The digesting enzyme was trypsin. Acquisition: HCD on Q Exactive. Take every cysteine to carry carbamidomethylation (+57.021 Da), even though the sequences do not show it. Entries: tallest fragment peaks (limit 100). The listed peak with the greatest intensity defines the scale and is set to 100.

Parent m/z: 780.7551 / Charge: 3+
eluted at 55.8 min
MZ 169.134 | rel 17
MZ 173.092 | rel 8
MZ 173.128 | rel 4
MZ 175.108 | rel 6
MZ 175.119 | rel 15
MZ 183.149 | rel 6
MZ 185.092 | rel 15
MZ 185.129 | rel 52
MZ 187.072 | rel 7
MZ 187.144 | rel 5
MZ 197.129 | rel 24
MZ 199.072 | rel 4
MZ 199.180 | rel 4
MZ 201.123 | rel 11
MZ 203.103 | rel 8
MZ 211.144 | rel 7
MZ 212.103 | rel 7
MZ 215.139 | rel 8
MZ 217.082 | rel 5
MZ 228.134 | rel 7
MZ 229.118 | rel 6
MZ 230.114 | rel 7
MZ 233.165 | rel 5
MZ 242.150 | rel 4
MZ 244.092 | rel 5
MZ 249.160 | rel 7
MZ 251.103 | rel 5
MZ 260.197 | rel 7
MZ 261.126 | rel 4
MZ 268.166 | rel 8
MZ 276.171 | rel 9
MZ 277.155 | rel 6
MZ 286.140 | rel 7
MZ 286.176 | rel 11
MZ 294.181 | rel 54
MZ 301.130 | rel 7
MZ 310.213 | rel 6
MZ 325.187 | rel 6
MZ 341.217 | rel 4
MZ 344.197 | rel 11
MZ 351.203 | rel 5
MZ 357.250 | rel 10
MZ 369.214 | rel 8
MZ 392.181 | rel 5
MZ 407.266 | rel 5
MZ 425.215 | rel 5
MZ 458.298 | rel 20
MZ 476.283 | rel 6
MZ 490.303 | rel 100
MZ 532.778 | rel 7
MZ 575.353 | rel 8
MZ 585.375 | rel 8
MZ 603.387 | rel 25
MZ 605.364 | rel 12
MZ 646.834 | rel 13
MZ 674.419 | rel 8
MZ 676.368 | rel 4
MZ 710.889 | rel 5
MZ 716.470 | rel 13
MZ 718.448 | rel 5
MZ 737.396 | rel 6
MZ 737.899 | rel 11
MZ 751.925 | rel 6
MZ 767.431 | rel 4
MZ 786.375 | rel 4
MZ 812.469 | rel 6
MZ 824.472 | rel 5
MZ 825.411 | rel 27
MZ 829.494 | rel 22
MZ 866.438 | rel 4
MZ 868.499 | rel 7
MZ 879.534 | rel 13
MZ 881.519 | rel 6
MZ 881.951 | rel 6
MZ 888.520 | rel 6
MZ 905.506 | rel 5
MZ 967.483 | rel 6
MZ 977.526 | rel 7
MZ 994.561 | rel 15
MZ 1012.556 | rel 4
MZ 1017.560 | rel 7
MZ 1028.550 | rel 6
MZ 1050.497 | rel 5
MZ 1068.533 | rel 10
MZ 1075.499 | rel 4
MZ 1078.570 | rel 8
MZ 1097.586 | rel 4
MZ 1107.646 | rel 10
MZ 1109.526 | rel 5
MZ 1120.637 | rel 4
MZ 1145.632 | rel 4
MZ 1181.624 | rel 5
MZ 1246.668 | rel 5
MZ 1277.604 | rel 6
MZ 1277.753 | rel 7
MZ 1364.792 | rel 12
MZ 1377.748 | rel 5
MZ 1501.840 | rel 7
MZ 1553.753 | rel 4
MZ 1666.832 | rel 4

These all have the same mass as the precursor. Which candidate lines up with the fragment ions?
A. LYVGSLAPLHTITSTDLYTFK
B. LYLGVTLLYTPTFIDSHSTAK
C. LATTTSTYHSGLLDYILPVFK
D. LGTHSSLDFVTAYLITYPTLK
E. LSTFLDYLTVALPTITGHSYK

C

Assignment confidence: firm
Identified fragments: y4 (490.303) | y2 (294.181) | b2 (185.129) | y5 (603.387) | y3²⁺ (197.129) | y8 (994.561) | y6 (716.470) | y7 (879.534) | y12 (1364.792) | internal-PVF (344.197) | b3 (286.176) | y9 (1107.646) | y2-H2O (276.171) | y19²⁺ (1078.570) | b4-H2O (369.214) | b3-H2O (268.166) | y11 (1277.753) | y13 (1501.840) | y17²⁺ (977.526) | y2-NH3 (277.155) | internal-LPV (310.213) | internal-LDY (392.181) | b20²⁺ (1097.586)
Likely also present: AIASGASECYVADLKEEMVSEYIFPTLK, 4+, precursor 781.13. Ions: y2 (260.197) | y4 (458.298) | y5 (605.364) | y6 (718.448) | y7 (881.519)